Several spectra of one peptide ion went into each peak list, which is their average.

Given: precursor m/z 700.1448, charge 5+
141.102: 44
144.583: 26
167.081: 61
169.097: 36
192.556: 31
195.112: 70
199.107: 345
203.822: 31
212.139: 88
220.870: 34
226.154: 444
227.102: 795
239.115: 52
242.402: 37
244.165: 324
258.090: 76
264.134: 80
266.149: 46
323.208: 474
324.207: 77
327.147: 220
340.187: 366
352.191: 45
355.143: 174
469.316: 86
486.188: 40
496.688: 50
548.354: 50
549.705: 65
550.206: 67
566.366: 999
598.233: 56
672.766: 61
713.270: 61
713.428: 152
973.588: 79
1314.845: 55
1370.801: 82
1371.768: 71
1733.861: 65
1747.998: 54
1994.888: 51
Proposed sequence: SC(+57.02)DK(+162.05)THTC(+57.02)PPC(+57.02)PAPELLGGPSVFLFPPKPK - tentative, 60%
Peaks accounted for:
566.366  y5
323.208  int. PPK
226.154  y2-H2O
340.187  int. PEL
244.165  y2
355.143  int. C(+57.02)PP
713.428  y6
469.316  y4
1370.801  y13
973.588  y8
324.207  int. PPK iso1
496.688  b7++
266.149  int. PAP

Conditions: Precursors were fragmented using HCD.